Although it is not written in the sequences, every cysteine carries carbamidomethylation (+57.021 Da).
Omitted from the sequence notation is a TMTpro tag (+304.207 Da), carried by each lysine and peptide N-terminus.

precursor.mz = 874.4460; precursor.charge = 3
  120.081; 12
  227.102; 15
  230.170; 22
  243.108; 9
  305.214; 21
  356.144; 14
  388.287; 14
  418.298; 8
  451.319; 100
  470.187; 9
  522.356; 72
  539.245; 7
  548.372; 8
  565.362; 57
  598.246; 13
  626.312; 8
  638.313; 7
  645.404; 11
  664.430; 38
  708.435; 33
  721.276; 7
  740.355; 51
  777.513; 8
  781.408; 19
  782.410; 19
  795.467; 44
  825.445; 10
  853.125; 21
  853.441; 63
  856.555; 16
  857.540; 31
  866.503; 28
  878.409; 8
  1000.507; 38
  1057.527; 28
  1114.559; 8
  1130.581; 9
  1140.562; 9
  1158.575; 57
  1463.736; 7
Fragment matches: {"y1": 451.319, "y2": 522.356, "y3": 708.435, "y4": 795.467, "y5": 866.503, "y10": 1463.736, "b3": 626.312, "b4": 740.355, "b5": 853.441, "b6": 1000.507, "b7": 1057.527, "b8": 1158.575, "b8-H2O": 1140.562, "a5": 825.445, "a8": 1130.581, "internal PE": 227.102, "internal NQ": 243.108, "internal PEE": 356.144, "internal PEEN": 470.187, "internal PEENQ": 598.246, "imm. F": 120.081, "whole tag": 305.214}
Suggested sequence: M[Dioxidation]ASNIFGTPEENQASWAK (prob. 0.85)
Modified residues: dioxidation on M1 | Protein: Jupiter microtubule associated homolog 1 (JPT1, Q9UK76) | Protein positions: 47-64 | Species: Homo sapiens | Precursor neutral mass: 2620.316 Da | Order taken from the database: M1-S3, P9-Q13

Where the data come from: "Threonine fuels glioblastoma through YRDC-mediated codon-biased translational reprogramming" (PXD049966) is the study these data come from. The specimen is from Homo sapiens. Recorded for this sample: strain: GSC456; material: glioblastoma stem cells; health: glioblastoma; fraction: 04. Cleavage enzyme: trypsin. The fragmentation method was HCD, and the measurements were made on Orbitrap Fusion Lumos.